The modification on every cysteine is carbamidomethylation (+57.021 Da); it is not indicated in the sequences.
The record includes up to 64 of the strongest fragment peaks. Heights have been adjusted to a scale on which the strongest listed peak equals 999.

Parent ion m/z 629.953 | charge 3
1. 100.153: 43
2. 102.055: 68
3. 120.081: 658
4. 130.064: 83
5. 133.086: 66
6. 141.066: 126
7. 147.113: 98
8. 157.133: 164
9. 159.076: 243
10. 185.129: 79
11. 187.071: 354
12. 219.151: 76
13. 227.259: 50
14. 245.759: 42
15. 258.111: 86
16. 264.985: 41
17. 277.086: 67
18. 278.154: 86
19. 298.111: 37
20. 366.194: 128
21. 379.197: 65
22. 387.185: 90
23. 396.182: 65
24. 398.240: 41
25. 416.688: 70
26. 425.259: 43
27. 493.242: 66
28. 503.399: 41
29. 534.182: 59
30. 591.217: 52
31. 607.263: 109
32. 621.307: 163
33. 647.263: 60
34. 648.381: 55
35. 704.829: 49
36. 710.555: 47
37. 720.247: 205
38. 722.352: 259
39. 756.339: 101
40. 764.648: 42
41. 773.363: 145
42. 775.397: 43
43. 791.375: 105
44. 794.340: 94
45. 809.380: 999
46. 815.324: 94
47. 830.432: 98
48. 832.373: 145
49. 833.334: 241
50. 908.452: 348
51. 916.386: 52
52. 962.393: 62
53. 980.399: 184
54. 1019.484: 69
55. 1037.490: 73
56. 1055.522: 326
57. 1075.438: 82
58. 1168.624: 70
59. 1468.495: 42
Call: GEAGEM(+15.99)ELFVSTQNTMK, 0.99
Mods: oxidation on M6
Formula: C78H126N20O30S2
Theoretical neutral mass: 1886.8390 Da
Share of listed intensity explained: 67%
Protein: Xanthine dehydrogenase/oxidase (XDH, P47989)
Organism: Homo sapiens
Measured neutral mass: 1886.837 Da
Order not shown by the fragments: G1-E2, G4-M6
Ions assigned: Imm-E 102.055; Imm-F 120.081; y1 147.113; a2 159.076; b2 187.071; b3 258.111; internal EM(+15.99) 277.086; y2 278.154; y3 379.197; y7-18^2 396.182; y4 493.242; b6 591.217; y5 621.307; b7 720.247; y6 722.352; y7-18 791.375; y7 809.380; b8-18 815.324; b8 833.334; y8 908.452; b9-18 962.393; b9 980.399; y9-18 1037.490; y9 1055.522; y10 1168.624

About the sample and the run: Organism: Homo sapiens. The sample was digested using trypsin. For these spectra the fragmentation method was HCD.